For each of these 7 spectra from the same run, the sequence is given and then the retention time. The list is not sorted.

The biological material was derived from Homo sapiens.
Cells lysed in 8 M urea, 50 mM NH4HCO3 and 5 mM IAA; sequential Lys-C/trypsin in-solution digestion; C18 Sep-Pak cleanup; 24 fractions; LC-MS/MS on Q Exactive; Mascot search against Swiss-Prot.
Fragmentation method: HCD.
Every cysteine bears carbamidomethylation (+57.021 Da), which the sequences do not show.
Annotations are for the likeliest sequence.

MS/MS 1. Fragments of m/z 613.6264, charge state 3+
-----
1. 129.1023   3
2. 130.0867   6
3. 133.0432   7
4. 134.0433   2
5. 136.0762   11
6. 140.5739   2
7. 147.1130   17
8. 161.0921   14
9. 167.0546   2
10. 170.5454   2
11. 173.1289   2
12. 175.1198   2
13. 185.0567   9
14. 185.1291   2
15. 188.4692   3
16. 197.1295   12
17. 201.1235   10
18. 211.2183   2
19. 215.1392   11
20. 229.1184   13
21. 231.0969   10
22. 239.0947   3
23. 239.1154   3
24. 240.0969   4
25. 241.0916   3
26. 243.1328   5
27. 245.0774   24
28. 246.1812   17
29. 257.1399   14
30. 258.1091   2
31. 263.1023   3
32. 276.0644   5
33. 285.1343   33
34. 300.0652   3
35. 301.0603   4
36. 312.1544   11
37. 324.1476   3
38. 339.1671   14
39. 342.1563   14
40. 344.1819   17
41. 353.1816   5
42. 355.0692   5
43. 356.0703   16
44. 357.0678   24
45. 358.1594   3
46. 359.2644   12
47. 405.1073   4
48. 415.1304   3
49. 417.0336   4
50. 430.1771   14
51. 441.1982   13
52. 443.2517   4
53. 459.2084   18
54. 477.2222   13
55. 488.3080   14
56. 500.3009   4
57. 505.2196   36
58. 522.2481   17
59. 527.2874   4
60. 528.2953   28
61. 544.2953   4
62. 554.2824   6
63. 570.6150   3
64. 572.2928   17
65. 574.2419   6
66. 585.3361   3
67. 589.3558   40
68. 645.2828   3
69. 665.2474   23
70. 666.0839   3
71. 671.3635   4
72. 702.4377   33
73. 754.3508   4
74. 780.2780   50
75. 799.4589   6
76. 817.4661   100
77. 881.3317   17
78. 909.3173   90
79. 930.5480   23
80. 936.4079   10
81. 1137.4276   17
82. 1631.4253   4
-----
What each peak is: 147.1130 [y_1 +K], 246.1812 [y_2 +V], 359.2644 [y_3 +L], 488.3080 [y_4 +E], 589.3558 [y_5 +T], 702.4377 [y_6 +L], 817.4661 [y_7 +D], 930.5480 [y_8 +I], 285.1343 [b_2 +HF], 342.1563 [b_3 +G], 505.2196 [b_4 +Y], 665.2474 [b_5 +C], 780.2780 [b_6 +D], 909.3173 [b_7 +E], 1137.4276 [b_9 +ID], 129.1023 [y_1-H2O], 130.0867 [y_1-NH3], 799.4589 [y_7-H2O], 324.1476 [b_3-H2O], 257.1399 [a_2], 477.2222 [a_4], 197.1295 [LT-H2O internal], 201.1235 [ID-CO internal], 215.1392 [LT internal], 229.1184 [ID internal], 231.0969 [TE internal], 243.1328 [EI internal], 245.0774 [DE internal], 276.0644 [CD internal], 344.1819 [LTE internal], 358.1594 [DEI internal], 405.1073 [CDE internal], 443.2517 [IDLT internal], 459.2084 [DLTE internal], 133.0432 [immonium C(cam)], 136.0762 [immonium Y]
First choice: HFGYCDEIDLTELVK (confident, 99%)
RT: 41.0 min

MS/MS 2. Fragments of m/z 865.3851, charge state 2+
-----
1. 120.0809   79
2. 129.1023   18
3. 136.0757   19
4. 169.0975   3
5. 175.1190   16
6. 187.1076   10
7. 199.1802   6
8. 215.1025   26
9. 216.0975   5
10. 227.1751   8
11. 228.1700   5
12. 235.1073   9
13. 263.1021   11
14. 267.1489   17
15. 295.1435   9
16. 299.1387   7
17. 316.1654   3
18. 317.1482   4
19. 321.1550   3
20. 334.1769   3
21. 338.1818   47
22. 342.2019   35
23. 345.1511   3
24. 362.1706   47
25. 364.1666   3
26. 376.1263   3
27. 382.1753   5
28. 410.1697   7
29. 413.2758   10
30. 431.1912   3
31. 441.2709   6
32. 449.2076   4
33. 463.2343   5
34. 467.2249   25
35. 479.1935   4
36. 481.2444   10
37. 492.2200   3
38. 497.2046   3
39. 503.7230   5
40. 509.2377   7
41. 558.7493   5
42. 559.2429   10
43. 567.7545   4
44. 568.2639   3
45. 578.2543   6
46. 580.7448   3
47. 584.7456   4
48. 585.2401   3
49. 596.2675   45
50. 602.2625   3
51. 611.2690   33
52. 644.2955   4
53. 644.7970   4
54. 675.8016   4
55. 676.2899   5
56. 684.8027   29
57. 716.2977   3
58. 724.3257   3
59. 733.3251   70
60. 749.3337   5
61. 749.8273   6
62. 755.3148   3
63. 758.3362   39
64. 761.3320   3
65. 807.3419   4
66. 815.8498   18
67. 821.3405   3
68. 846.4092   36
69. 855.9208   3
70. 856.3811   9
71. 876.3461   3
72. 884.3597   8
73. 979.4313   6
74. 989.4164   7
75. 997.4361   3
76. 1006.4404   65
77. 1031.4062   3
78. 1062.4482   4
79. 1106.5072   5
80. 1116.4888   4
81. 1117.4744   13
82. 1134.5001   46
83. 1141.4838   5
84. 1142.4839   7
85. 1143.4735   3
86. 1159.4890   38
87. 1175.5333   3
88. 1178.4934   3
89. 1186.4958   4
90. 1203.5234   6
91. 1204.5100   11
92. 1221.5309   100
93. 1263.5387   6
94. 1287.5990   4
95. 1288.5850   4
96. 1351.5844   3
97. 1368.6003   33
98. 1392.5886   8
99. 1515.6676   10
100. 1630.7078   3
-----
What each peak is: 175.1190 [y_1 +R], 338.1818 [y_2 +Y], 467.2249 [y_3 +E], 733.3251 [y_5 +HE], 846.4092 [y_6 +L], 1006.4404 [y_7 +C], 503.7230 [y_7++], 1221.5309 [y_9 +SQ], 611.2690 [y_9++], 1368.6003 [y_10 +F], 684.8027 [y_10++], 1515.6676 [y_11 +F], 758.3362 [y_11++], 815.8498 [y_12++ +D], 215.1025 [b_2 +VD], 362.1706 [b_3 +F], 509.2377 [b_4 +F], 596.2675 [b_5 +S], 724.3257 [b_6 +Q], 884.3597 [b_7 +C], 997.4361 [b_8 +L], 1134.5001 [b_9 +H], 567.7545 [b_9++], 1263.5387 [b_10 +E], 1392.5886 [b_11 +E], 321.1550 [y_2-NH3], 716.2977 [y_5-NH3], 989.4164 [y_7-NH3], 1203.5234 [y_9-H2O], 1204.5100 [y_9-NH3], 602.2625 [y_9-H2O++], 675.8016 [y_10-H2O++], 676.2899 [y_10-NH3++], 749.3337 [y_11-H2O++], 749.8273 [y_11-NH3++], 807.3419 [y_12-NH3++], 578.2543 [b_5-H2O], 979.4313 [b_8-H2O], 1116.4888 [b_9-H2O], 1117.4744 [b_9-NH3], 558.7493 [b_9-H2O++], 559.2429 [b_9-NH3++], 187.1076 [a_2], 334.1769 [a_3], 481.2444 [a_4], 1106.5072 [a_9], 856.3811 [precursor-H2O++], 216.0975 [SQ internal], 235.1073 [FS internal], 263.1021 [DF internal], 267.1489 [FF-CO internal], 295.1435 [FF internal], 364.1666 [FFS-H2O internal], 376.1263 [SQC internal], 382.1753 [FFS internal], 410.1697 [DFF internal], 497.2046 [DFFS internal], 120.0809 [immonium F], 136.0757 [immonium Y]
First choice: VDFFSQCLHEEYR (confident, 99%)
RT: 32.6 min

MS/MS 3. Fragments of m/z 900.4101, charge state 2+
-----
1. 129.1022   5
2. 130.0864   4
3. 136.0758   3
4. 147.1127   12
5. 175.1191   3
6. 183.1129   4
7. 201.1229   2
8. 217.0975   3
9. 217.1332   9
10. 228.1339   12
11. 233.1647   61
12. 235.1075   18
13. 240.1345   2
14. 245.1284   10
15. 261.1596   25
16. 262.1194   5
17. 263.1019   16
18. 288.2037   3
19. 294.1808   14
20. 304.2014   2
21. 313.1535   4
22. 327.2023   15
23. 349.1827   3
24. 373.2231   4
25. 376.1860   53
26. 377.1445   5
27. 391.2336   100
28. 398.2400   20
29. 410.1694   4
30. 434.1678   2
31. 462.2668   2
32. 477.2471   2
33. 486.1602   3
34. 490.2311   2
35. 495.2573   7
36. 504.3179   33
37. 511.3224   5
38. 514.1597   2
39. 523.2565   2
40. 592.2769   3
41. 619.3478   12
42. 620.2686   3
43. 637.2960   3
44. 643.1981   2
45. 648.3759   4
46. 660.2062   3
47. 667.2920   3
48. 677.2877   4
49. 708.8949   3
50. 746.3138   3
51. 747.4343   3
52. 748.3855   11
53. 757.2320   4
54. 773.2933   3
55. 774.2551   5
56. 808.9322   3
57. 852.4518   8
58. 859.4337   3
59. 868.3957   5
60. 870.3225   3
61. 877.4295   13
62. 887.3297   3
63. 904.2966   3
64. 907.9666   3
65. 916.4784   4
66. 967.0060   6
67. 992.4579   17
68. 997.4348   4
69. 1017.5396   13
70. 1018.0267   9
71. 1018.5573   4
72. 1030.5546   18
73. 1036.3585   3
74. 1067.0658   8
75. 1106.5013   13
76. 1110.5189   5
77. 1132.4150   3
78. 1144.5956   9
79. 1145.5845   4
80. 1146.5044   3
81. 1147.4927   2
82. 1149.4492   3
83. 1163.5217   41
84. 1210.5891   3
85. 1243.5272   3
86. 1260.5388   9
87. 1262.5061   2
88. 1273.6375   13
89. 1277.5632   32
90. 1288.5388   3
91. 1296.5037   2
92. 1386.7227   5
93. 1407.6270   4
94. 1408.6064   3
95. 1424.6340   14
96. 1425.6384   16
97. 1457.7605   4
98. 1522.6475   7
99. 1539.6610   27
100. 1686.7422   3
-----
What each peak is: 147.1127 [y_1 +K], 294.1808 [y_2 +F], 391.2336 [y_3 +P], 504.3179 [y_4 +L], 619.3478 [y_5 +D], 748.3855 [y_6 +E], 877.4295 [y_7 +E], 992.4579 [y_8 +D], 1106.5013 [y_9 +N], 1163.5217 [y_10 +G], 1277.5632 [y_11 +N], 1424.6340 [y_12 +F], 1539.6610 [y_13 +D], 1686.7422 [y_14 +F], 261.1596 [b_2 +LF], 376.1860 [b_3 +D], 523.2565 [b_4 +F], 637.2960 [b_5 +N], 1296.5037 [b_11], 129.1022 [y_1-H2O], 130.0864 [y_1-NH3], 373.2231 [y_3-H2O], 1146.5044 [y_10-NH3], 1260.5388 [y_11-NH3], 620.2686 [b_5-NH3], 677.2877 [b_6-NH3], 233.1647 [a_2], 495.2573 [a_4], 217.1332 [PF-CO internal], 235.1075 [FD-CO internal], 245.1284 [PF internal], 262.1194 [FN internal], 263.1019 [FD internal], 377.1445 [DFN internal], 410.1694 [FDF internal], 434.1678 [DFNG internal], 1425.6384 [y_12 13C]
First choice: LFDFNGNDEEDLPFK (confident, 99%)
RT: 44.0 min

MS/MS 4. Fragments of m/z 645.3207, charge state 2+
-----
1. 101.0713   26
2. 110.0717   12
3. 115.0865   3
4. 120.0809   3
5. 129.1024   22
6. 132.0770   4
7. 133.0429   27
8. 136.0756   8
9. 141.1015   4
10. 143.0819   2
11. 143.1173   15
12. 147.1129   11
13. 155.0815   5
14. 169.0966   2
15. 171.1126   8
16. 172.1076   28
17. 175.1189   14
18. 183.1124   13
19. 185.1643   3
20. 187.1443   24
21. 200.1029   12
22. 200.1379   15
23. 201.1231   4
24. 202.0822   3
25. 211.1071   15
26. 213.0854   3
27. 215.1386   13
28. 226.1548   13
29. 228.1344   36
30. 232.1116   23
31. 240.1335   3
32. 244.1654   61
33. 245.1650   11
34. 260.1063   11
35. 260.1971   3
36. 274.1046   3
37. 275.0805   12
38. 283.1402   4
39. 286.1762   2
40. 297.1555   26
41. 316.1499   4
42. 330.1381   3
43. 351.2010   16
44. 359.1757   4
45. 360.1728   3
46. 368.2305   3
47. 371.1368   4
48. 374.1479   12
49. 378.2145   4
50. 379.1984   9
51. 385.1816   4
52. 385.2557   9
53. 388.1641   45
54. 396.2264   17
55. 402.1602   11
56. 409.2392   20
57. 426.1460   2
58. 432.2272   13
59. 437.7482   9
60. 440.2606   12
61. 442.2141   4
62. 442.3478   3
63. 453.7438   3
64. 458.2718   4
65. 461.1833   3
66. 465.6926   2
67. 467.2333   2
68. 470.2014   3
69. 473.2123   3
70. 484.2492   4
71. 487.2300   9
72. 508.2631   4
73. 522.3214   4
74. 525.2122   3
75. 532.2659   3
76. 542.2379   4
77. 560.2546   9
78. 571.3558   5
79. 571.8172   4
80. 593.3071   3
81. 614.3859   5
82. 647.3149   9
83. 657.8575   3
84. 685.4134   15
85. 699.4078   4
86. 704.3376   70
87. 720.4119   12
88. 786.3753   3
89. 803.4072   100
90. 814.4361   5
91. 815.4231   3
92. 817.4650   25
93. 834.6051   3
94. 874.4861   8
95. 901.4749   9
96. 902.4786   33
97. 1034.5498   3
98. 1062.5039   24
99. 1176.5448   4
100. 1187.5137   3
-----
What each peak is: 147.1129 [y_1 +K], 244.1654 [y_2 +P], 432.2272 [y_4 +GM], 647.3149 [y_6 +SQ], 704.3376 [y_7 +G], 803.4072 [y_8 +V], 902.4786 [y_9 +V], 1062.5039 [y_10 +C], 1176.5448 [y_11 +N], 228.1344 [b_2 +LN], 388.1641 [b_3 +C], 487.2300 [b_4 +V], 129.1024 [y_1-H2O], 226.1548 [y_2-H2O], 786.3753 [y_8-NH3], 211.1071 [b_2-NH3], 371.1368 [b_3-NH3], 470.2014 [b_4-NH3], 200.1379 [a_2], 360.1728 [a_3], 232.1116 [CV-CO internal], 260.1063 [CV internal], 275.0805 [NC internal], 330.1381 [GSQG internal], 359.1757 [CVV internal], 374.1479 [NCV internal], 101.0713 [immonium Q], 133.0429 [immonium C(cam)]
First choice: LNCVVGSQGMPK (confident, 99%)
RT: 20.2 min

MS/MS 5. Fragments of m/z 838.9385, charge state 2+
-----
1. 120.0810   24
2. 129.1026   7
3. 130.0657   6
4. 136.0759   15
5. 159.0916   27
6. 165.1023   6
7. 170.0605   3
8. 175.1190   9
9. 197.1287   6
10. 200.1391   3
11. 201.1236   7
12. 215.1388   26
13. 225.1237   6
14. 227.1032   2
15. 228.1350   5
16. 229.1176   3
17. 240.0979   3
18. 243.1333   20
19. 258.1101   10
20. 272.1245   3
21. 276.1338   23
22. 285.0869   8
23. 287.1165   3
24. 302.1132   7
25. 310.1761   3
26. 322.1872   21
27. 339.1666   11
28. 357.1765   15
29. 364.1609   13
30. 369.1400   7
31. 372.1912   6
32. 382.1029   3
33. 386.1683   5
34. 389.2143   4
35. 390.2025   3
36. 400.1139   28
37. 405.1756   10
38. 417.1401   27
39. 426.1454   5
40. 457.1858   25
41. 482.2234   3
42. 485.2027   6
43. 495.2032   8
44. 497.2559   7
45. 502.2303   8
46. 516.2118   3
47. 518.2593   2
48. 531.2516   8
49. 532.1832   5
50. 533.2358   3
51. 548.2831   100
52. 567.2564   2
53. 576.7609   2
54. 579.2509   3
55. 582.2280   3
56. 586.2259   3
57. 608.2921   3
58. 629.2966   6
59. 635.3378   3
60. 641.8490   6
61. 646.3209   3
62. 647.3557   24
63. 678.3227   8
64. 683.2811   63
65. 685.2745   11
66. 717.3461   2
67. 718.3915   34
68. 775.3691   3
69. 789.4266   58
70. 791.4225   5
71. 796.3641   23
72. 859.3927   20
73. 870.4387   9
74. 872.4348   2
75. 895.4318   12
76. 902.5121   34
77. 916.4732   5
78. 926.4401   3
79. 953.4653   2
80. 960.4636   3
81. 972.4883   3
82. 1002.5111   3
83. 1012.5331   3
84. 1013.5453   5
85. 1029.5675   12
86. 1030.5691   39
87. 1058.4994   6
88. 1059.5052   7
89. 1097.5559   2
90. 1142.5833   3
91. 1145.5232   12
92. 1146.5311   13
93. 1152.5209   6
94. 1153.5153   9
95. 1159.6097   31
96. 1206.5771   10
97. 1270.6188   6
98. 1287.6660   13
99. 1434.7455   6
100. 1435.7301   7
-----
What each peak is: 175.1190 [y_1 +R], 322.1872 [y_2 +F], 548.2831 [y_4 +PE], 647.3557 [y_5 +V], 718.3915 [y_6 +A], 789.4266 [y_7 +A], 902.5121 [y_8 +L], 1030.5691 [y_9 +Q], 1159.6097 [y_10 +E], 1287.6660 [y_11 +Q], 1434.7455 [y_12 +F], 243.1333 [b_2 +EI], 390.2025 [b_3 +F], 518.2593 [b_4 +Q], 775.3691 [b_6 +EQ], 531.2516 [y_4-NH3], 1013.5453 [y_9-NH3], 1142.5833 [y_10-NH3], 635.3378 [y_11-H2O++], 225.1237 [b_2-H2O], 372.1912 [b_3-H2O], 629.2966 [b_5-H2O], 870.4387 [b_7-H2O], 215.1388 [a_2], 197.1287 [VP internal], 227.1032 [PE internal], 240.0979 [QE-H2O internal], 258.1101 [QE internal], 276.1338 [FQ internal], 386.1683 [QEQ internal], 405.1756 [FQE internal], 533.2358 [FQEQ internal], 120.0810 [immonium F]
First choice: EIFQEQLAAVPEFR (confident, 99%)
RT: 41.0 min

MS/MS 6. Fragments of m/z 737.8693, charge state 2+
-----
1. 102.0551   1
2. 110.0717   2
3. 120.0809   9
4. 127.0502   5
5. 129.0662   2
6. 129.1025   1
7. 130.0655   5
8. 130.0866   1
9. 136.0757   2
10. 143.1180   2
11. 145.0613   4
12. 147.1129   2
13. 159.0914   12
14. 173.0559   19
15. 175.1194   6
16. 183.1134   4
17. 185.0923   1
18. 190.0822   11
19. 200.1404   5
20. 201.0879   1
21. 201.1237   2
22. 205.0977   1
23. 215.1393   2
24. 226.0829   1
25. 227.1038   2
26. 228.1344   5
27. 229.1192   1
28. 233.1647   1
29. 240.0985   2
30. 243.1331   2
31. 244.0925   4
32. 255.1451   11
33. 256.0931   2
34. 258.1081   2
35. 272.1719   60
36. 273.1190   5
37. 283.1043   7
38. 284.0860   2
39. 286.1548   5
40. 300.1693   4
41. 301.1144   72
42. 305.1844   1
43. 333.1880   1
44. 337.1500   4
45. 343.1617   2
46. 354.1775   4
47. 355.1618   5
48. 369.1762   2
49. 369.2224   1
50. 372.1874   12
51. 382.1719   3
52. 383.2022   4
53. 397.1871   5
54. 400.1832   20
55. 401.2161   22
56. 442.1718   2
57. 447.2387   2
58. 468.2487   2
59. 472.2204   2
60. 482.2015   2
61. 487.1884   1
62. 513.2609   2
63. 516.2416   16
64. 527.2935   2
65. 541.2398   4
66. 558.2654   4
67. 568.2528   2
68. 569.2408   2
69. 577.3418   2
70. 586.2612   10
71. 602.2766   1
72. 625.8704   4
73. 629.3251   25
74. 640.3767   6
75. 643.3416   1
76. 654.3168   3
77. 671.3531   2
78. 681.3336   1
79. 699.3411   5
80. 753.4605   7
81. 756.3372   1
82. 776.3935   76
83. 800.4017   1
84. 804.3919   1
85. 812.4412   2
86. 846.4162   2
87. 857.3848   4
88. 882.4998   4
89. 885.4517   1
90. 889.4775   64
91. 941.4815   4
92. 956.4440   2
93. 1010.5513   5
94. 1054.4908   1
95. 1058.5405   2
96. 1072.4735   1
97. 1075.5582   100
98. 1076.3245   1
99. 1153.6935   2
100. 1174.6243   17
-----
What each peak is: 175.1194 [y_1 +R], 272.1719 [y_2 +P], 401.2161 [y_3 +E], 516.2416 [y_4 +D], 629.3251 [y_5 +I], 776.3935 [y_6 +F], 889.4775 [y_7 +L], 1075.5582 [y_8 +W], 1174.6243 [y_9 +V], 173.0559 [b_2 +GD], 301.1144 [b_3 +Q], 400.1832 [b_4 +V], 586.2612 [b_5 +W], 699.3411 [b_6 +L], 846.4162 [b_7 +F], 255.1451 [y_2-NH3], 383.2022 [y_3-H2O], 1058.5405 [y_8-NH3], 283.1043 [b_3-H2O], 284.0860 [b_3-NH3], 382.1719 [b_4-H2O], 568.2528 [b_5-H2O], 569.2408 [b_5-NH3], 681.3336 [b_6-H2O], 941.4815 [b_8-H2O], 145.0613 [a_2], 273.1190 [a_3], 372.1874 [a_4], 558.2654 [a_5], 671.3531 [a_6], 200.1404 [QV-CO internal], 201.1237 [ID-CO internal], 227.1038 [EP internal], 228.1344 [QV internal], 229.1192 [ID internal], 244.0925 [DQ internal], 286.1548 [VW internal], 300.1693 [WL internal], 343.1617 [DQV internal], 447.2387 [WLF internal], 102.0551 [immonium E], 120.0809 [immonium F], 159.0914 [immonium W]
First choice: GDQVWLFIDEPR (confident, 99%)
RT: 44.5 min

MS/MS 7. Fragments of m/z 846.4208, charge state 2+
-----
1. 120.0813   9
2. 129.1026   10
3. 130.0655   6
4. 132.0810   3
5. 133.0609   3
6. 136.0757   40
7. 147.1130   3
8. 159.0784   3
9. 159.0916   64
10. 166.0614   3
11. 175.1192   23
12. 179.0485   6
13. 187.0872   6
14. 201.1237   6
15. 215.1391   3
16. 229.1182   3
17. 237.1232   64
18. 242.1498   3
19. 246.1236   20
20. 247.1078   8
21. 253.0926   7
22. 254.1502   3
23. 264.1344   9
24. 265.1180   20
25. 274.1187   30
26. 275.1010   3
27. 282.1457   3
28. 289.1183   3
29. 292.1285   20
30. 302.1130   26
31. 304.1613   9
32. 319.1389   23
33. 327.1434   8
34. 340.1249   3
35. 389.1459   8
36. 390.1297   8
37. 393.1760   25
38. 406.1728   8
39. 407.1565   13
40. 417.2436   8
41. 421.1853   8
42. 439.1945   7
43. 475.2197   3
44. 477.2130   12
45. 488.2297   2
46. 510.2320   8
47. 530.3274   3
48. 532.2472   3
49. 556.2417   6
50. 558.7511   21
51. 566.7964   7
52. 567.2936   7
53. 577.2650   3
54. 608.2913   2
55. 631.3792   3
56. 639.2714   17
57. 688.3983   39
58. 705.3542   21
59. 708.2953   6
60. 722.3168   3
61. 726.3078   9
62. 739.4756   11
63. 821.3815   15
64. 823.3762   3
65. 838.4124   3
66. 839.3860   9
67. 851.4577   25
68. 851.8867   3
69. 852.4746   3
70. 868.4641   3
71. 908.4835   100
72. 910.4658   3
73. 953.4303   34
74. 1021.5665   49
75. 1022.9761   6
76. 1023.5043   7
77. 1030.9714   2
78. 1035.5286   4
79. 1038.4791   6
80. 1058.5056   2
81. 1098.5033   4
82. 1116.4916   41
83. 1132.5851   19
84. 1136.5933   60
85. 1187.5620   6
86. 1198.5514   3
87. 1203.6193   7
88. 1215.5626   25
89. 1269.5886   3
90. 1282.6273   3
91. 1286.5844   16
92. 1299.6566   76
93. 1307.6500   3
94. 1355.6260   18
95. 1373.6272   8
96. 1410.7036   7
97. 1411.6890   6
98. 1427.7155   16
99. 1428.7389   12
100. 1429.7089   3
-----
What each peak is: 175.1192 [y_1 +R], 304.1613 [y_2 +E], 417.2436 [y_3 +L], 530.3274 [y_4 +L], 631.3792 [y_5 +T], 688.3983 [y_6 +G], 851.4577 [y_7 +Y], 908.4835 [y_8 +G], 1021.5665 [y_9 +L], 1136.5933 [y_10 +D], 1299.6566 [y_11 +Y], 1427.7155 [y_12 +Q], 265.1180 [b_2 +TY], 393.1760 [b_3 +Q], 556.2417 [b_4 +Y], 1282.6273 [y_11-NH3], 705.3542 [y_12-H2O++], 247.1078 [b_2-H2O], 237.1232 [a_2], 201.1237 [DL-CO internal], 215.1391 [TL internal], 229.1182 [DL internal], 264.1344 [YQ-CO internal], 292.1285 [YQ internal], 407.1565 [QYD internal], 136.0757 [immonium Y]
First choice: TYQYDLGYGTLLER (confident, 99%)
RT: 38.7 min